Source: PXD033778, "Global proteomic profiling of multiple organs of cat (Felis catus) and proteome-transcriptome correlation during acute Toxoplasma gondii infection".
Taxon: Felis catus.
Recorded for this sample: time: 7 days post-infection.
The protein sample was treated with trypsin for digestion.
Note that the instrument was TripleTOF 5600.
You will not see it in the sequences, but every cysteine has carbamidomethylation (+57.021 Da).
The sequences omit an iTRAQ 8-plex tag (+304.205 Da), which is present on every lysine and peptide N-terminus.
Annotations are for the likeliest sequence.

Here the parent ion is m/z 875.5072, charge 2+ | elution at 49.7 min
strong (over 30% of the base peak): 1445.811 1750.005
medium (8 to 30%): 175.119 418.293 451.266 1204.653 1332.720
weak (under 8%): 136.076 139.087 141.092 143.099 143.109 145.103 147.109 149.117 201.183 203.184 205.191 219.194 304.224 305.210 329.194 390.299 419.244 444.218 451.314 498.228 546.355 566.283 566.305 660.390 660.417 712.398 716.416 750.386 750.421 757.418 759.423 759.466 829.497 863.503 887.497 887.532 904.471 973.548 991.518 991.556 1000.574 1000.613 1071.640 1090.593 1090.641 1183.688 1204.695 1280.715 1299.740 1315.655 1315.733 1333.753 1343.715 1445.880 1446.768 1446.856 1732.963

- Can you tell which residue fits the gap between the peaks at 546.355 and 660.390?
  It works out to 114.035, which fits asparagine (N) (residue mass 114.043).

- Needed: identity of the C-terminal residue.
  Arginine, i.e. R.

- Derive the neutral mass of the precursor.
  Subtract 1.00728 from the m/z and multiply the result by 2: 1749.000 Da.

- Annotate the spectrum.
  y1 at 175.12; y3 at 451.27; y4 at 566.28; y6 at 750.42; y7 at 863.50; y8 at 991.56; y9 at 1090.64; y10 at 1204.65; y11 at 1332.72; b1 at 418.29; b2 at 546.36; b3 at 660.39; b4 at 759.47; b5 at 887.53; b6 at 1000.61; b7 at 1071.64; b9 at 1299.74; y8-18 at 973.55; b10-17 at 1445.81; a1 at 390.30; parent at 1750.01; Imm-Y at 136.08; cleaved tag at 305.21

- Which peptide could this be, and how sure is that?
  {"LQNVQIALDYLR": "secure"}

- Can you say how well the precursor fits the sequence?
  Expected m/z 875.5119; deviation -5.3 ppm.

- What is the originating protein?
  Plectin (PYGM, A0ABI7VTX6), residues 489 to 500.

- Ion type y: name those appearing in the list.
  y1, y3, y4, y6, y7, y8, y9, y10 and y11.

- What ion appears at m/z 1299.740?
  m/z: 1299.740 | Ion: b9 | Description: the first 9 residues (LQNVQIALD), charge 1+